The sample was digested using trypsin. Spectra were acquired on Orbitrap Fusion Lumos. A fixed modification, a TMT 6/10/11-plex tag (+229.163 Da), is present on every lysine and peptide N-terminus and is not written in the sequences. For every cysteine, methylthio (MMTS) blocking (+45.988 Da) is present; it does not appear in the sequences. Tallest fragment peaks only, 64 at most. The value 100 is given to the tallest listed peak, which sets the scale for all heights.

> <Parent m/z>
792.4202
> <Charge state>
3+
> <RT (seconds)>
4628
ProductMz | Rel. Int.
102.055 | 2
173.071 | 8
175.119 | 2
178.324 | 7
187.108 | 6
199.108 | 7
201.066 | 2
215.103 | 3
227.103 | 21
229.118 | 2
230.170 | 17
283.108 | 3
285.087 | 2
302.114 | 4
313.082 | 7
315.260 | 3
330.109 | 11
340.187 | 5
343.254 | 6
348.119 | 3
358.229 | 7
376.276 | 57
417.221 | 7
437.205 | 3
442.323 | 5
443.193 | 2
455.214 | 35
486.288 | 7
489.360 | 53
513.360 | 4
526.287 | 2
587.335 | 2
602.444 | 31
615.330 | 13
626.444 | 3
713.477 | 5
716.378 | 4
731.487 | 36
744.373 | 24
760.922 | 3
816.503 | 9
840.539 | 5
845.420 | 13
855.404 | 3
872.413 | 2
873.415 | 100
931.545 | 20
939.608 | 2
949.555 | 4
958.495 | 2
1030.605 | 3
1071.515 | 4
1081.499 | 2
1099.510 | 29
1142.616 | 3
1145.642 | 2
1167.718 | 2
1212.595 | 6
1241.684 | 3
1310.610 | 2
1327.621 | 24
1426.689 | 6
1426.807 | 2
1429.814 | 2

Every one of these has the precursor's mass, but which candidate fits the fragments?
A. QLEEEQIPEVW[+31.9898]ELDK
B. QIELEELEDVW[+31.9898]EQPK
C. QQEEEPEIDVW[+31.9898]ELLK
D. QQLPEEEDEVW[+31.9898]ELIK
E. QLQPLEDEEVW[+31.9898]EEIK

Option C: QQEEEPEIDVW[+31.9898]ELLK. How many b and y ions match? 2 for A, 2 for B, 14 for C, 9 for D and 3 for E.

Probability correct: 0.90
Fragment annotation: 873.415: b(5), 376.276: y(1), 489.360: y(2), 731.487: y(4), 455.214: PEID internal, 602.444: y(3), 1099.510: b(7), 1327.621: b(9), 744.373: b(4), 227.103: EP internal, 931.545: y(5)-H2O, 230.170: cleaved tag, 615.330: b(3), 845.420: a(5), 330.109: W[+31.9898]E-H2O internal, 358.229: b(1), 486.288: b(2), 199.108: EP-CO internal, 187.108: DV-CO internal, 1212.595: b(8), 1426.689: b(10), 340.187: PEI internal, 713.477: y(4)-H2O, 949.555: y(5), 716.378: a(4), 1071.515: a(7), 855.404: b(5)-H2O, 1030.605: y(6)-H2O, 348.119: W[+31.9898]E internal, 215.103: DV internal, 102.055: Imm-E, 587.335: a(3), 1081.499: b(7)-H2O, 229.118: ID internal, 1145.642: y(7)-H2O